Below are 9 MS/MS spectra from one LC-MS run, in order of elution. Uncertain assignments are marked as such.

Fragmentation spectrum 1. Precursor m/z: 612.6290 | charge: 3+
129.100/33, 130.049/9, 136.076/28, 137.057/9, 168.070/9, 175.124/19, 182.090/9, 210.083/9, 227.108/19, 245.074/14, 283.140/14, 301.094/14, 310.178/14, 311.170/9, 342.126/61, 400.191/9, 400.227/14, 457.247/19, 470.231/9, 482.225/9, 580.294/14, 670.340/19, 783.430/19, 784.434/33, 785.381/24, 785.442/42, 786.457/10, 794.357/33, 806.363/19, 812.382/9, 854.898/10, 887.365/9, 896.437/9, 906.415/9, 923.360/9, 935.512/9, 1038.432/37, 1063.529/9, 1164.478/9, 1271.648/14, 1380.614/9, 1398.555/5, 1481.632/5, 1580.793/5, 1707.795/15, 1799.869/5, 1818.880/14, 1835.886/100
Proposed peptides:
1. KPEDVTKDEYSSFYK: 99%
Interpreted peaks: 136.076 [immonium Y]; 310.178 [y2]; 457.247 [y3]; 470.231 [b4]; 670.340 [b6]; 794.357 [y6]; 896.437 [b8-17]; 1038.432 [y8]; 1707.795 [y14]; 1835.886 [parent]

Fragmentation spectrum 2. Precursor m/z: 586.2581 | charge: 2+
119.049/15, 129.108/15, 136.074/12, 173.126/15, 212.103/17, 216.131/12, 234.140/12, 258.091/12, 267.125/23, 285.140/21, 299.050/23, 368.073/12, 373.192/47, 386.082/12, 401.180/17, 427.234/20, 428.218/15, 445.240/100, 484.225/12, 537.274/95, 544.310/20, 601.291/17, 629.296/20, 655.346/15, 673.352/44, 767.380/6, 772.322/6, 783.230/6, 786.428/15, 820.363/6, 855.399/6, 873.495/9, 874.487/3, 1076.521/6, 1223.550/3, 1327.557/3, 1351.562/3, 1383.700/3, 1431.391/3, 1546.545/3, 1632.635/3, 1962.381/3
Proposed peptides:
1. S(ph)MSIEVPNSK: 95%
Interpreted peaks: 212.103 [internal PN]; 216.131 [y2-18]; 299.050 [b2]; 368.073 [b3-18]; 386.082 [b3]; 401.180 [b4-98]; 427.234 [y4-18]; 428.218 [y4-17]; 445.240 [y4]; 537.274 [parent-98(2+)]; 544.310 [y5]; 629.296 [b6-98]; 655.346 [y6-18]; 673.352 [y6]; 786.428 [y7]

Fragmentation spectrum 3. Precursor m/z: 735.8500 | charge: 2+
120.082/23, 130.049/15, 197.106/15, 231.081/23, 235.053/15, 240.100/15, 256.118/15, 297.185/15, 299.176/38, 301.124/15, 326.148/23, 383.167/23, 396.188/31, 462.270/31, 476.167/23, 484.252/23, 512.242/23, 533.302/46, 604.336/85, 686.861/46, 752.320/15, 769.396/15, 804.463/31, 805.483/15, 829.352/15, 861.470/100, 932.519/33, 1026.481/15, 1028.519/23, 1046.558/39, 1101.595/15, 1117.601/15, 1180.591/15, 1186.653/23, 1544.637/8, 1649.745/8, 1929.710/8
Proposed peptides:
1. S(ph)VSANAGSIAASTVR: 90%
2. SVS(ph)ANAGSIAASTVR: 10%
Too few site-determining ions to place the modification firmly.
Interpreted peaks, assuming the first: 462.270 [y4]; 512.242 [b6-98]; 533.302 [y5]; 604.336 [y6]; 686.861 [parent-98(2+)]; 769.396 [b9-98]; 804.463 [y8]; 861.470 [y9]; 932.519 [y10]; 1046.558 [y11]; 1117.601 [y12]

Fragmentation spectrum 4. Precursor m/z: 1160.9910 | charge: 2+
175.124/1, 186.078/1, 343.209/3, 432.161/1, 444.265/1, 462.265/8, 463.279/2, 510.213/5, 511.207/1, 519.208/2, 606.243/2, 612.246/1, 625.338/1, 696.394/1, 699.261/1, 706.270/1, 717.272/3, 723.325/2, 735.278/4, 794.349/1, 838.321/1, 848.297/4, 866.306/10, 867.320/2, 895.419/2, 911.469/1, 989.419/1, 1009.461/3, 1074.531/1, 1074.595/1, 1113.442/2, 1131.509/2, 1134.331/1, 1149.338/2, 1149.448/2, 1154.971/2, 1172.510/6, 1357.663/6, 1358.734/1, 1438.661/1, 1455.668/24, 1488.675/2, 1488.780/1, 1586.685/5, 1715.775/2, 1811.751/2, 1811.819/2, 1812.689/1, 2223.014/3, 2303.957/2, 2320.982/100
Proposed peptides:
1. DTGASSSEMPSVYNTANVS(ph)PAR: 99%
Interpreted peaks: 343.209 [y3]; 510.213 [y4]; 519.208 [b6]; 606.243 [b7]; 625.338 [y6-98]; 717.272 [b8-18]; 723.325 [y6]; 735.278 [b8]; 794.349 [y7]; 848.297 [b9-18]; 866.306 [b9]; 895.419 [y8]; 911.469 [y9-98]; 1009.461 [y9]; 1074.531 [y10-98]; 1172.510 [y10]; 1357.663 [y13-98]; 1438.661 [y13-17]; 1455.668 [y13]; 1586.685 [y14]; 1715.775 [y15]; 1811.751 [b18]; 2320.982 [parent]

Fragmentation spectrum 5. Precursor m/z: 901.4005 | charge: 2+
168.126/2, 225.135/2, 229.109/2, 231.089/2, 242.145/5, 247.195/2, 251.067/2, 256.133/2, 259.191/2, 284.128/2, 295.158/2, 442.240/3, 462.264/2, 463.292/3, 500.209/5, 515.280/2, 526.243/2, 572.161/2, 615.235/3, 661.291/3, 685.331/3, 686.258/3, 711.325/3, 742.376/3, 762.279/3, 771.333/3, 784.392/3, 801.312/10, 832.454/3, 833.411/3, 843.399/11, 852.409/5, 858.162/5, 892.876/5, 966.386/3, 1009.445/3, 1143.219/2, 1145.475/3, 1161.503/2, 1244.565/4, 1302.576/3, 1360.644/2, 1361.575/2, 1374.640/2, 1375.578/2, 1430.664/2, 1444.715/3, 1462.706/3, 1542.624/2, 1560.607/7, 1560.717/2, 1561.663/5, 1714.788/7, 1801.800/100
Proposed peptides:
1. LQAETDMIVDADKS(ph)SV: 45%
2. LQAETDMIVDADKSS(ph)V: 45%
Too few site-determining ions to place the modification firmly.
Interpreted peaks, assuming the first: 242.145 [b2]; 500.209 [y4]; 526.243 [b5-17]; 615.235 [y5]; 686.258 [y6]; 771.333 [b7-18]; 801.312 [y7]; 852.409 [parent-98(2+)]; 892.876 [parent-17(2+)]; 1302.576 [b12]; 1430.664 [b13]; 1542.624 [y14-18]; 1560.607 [y14]

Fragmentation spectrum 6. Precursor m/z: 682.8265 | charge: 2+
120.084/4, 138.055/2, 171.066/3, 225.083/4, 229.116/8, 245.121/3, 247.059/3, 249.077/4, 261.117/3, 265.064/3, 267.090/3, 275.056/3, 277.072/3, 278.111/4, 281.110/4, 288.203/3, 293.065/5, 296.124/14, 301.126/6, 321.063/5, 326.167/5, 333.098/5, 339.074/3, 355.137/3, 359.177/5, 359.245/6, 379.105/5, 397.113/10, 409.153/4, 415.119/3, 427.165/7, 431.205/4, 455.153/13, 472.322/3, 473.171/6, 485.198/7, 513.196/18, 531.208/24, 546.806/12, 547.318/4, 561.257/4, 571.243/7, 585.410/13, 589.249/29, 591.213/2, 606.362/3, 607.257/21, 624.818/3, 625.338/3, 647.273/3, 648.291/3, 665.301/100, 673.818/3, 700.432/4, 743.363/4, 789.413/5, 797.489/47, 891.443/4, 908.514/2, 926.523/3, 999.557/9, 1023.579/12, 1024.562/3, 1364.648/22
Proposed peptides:
1. SSS(ph)PEPDLIALR: 90%
Interpreted peaks: 288.203 [y2]; 359.245 [y3]; 472.322 [y4]; 546.806 [y10-98(2+)]; 585.410 [y5]; 673.818 [parent-18(2+)]; 700.432 [y6]; 797.489 [y7]; 908.514 [y8-18]; 926.523 [y8]; 1023.579 [y9]; 1364.648 [parent]

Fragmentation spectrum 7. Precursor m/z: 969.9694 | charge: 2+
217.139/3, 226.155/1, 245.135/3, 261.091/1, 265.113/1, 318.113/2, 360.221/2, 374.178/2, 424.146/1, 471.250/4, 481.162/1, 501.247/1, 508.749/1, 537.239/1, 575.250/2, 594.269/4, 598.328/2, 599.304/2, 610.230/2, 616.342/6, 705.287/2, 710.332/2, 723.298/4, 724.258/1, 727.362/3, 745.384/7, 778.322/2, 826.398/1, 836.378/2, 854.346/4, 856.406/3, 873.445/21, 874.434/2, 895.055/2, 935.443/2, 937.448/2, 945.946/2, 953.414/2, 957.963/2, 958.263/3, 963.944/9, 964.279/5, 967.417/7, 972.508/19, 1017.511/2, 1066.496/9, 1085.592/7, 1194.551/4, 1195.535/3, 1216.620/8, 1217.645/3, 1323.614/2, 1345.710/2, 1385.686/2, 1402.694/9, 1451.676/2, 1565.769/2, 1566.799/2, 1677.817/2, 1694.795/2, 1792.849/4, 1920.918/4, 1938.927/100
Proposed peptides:
1. LMEYGEMLVQEQQNVK: 99%
Interpreted peaks: 217.139 [a2]; 245.135 [b2]; 261.091 [internal ME]; 318.113 [internal GEM]; 360.221 [y3]; 374.178 [b3]; 471.250 [y4-17]; 537.239 [b4]; 594.269 [b5]; 599.304 [y5-17]; 616.342 [y5]; 705.287 [b6-18]; 723.298 [b6]; 727.362 [y6-18]; 745.384 [y6]; 854.346 [b7]; 856.406 [y7-17]; 873.445 [y7]; 967.417 [b8]; 972.508 [y8]; 1066.496 [b9]; 1085.592 [y9]; 1194.551 [b10]; 1216.620 [y10]; 1323.614 [b11]; 1385.686 [y12-17]; 1402.694 [y12]; 1451.676 [b12]; 1565.769 [y13]; 1694.795 [y14]; 1792.849 [b15]; 1938.927 [parent]

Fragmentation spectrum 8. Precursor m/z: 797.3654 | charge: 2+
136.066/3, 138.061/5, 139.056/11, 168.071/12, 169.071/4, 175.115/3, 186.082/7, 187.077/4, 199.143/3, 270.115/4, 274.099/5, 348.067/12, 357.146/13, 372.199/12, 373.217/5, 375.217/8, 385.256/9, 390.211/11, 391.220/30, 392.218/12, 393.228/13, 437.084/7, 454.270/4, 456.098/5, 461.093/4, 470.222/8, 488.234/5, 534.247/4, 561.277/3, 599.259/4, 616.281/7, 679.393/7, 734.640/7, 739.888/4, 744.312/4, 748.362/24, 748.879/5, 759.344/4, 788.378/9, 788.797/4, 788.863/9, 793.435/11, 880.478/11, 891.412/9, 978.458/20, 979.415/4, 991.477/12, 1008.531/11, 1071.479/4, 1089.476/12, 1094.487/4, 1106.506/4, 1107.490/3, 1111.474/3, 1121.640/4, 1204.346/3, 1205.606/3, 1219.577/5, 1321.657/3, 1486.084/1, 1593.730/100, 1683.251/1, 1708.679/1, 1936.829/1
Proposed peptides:
1. SDATLQSNGPAS(ph)PLR: 99%
Interpreted peaks: 274.099 [b3]; 357.146 [b4-18]; 385.256 [y3]; 454.270 [y4-98]; 470.222 [b5-18]; 488.234 [b5]; 534.247 [y4-18]; 599.259 [b6-17]; 679.393 [y7-98]; 759.344 [y7-18]; 788.863 [parent-17(2+)]; 793.435 [y8-98]; 880.478 [y9-98]; 891.412 [y8]; 978.458 [y9]; 1008.531 [y10-98]; 1089.476 [y10-17]; 1106.506 [y10]; 1219.577 [y11]; 1321.657 [b14-98]; 1593.730 [parent]

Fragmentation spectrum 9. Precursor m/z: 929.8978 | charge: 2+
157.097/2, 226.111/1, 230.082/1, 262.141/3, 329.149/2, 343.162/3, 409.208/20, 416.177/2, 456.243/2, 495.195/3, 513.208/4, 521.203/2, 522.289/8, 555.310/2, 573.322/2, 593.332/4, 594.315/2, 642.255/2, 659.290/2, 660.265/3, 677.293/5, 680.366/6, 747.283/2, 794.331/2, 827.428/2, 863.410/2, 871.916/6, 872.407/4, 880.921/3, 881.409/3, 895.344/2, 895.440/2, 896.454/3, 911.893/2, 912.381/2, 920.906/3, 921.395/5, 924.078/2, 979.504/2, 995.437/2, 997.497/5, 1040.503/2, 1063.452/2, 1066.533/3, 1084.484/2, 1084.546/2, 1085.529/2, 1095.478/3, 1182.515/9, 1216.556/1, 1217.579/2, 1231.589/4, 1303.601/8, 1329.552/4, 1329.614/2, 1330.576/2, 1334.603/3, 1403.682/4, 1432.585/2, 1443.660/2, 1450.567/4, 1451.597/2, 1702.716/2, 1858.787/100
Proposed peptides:
1. GVDGSNFSTS(ph)FSAIFDK: 80%
2. GVDGSNFST(ph)SFSAIFDK: 15%
Too few site-determining ions to place the modification firmly.
Interpreted peaks, assuming the first: 157.097 [b2]; 262.141 [y2]; 329.149 [b4]; 409.208 [y3]; 416.177 [b5]; 522.289 [y4]; 593.332 [y5]; 659.290 [b7-18]; 660.265 [b7-17]; 677.293 [b7]; 680.366 [y6]; 747.283 [b8-17]; 794.331 [y14(2+)]; 827.428 [y7]; 880.921 [parent-98(2+)]; 896.454 [y8-98]; 920.906 [parent-18(2+)]; 921.395 [parent-17(2+)]; 997.497 [y9-98]; 1084.546 [y10-98]; 1095.478 [y9]; 1182.515 [y10]; 1231.589 [y11-98]; 1329.552 [y11]; 1432.585 [b14-18]; 1450.567 [b14]; 1702.716 [y15]; 1858.787 [parent]

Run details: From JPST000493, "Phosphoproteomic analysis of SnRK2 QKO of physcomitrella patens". The study looks for phosphoproteins that act downstream of SnRK2 protein kinases in abscisic acid (ABA) signalling in the moss Physcomitrella patens. Phosphoproteomes of a SnRK2 quadruple knockout mutant were measured by label-free LC-MS/MS, presumably alongside wild type. Experimental condition: organism: Physcomitrella patens. Proteolytic enzyme: trypsin. Recorded on TripleTOF 5600.